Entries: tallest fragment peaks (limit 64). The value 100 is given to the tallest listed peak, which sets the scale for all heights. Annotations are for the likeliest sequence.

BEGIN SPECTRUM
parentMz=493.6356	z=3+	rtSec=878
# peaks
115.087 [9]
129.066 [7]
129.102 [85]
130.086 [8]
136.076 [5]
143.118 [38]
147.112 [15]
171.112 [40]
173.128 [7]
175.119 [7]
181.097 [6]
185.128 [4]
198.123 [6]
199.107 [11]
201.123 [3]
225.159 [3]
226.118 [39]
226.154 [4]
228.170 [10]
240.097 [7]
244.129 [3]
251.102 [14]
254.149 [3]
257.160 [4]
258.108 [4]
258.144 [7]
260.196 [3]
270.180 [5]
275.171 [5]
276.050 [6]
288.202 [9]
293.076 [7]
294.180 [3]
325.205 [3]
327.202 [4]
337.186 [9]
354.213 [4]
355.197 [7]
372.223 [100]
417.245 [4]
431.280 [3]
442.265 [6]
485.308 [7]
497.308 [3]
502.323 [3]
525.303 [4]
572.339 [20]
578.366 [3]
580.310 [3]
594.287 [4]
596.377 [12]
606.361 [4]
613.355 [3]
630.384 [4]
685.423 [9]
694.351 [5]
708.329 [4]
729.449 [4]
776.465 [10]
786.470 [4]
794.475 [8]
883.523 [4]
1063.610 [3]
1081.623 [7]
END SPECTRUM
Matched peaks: 147.112 y1 +K; 275.171 y2 +Q; 372.223 y3 +P; 485.308 y4 +I; 572.339 y5 +S; 685.423 y6 +I; 786.470 y7 +T; 883.523 y8 +P; 442.265 y8 2+; 1081.623 y10 +PT; 171.112 b2 +VA; 270.180 b3 +V; 596.377 b6 +KPT; 794.475 b8 +PT; 129.102 y1-H2O; 130.086 y1-NH3; 257.160 y2-H2O; 258.144 y2-NH3; 354.213 y3-H2O; 355.197 y3-NH3; 1063.610 y10-H2O; 578.366 b6-H2O; 776.465 b8-H2O; 143.118 a2; 173.128 internal IS-CO; 181.097 internal PT-H2O; 198.123 internal PQ-CO; 199.107 internal PT; 201.123 internal IS; 226.118 internal PQ; 226.154 internal KP; 228.170 internal VK; 327.202 internal KPT
Best hit: VAVKPTPTISIPQK
Chance of being right: 0.99
Theoretical neutral mass: 1477.8868 Da; Precursor error: -1.2 ppm; Share of listed intensity explained: 77%; Cleavages seen: 11 of 13; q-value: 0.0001; Source protein: Chorismate synthase (aroC, A3DDD8); Position in protein: 319-332; Precursor neutral mass: 1477.885 Da; Order taken from the database: V1-A2, P5-T6

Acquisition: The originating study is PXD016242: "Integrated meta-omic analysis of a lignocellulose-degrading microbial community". Sample details: organism: SEM1b microbial consortium (Ruminiclostridium thermocellum, Coprothermobacter proteolyticus, Methanothermobacter thermautotrophicus and others); material: cells from culture; medium: spruce cellulose medium; time: 18 h. Proteolysis: trypsin. The fragmentation method was HCD, and the measurements were made on Q Exactive.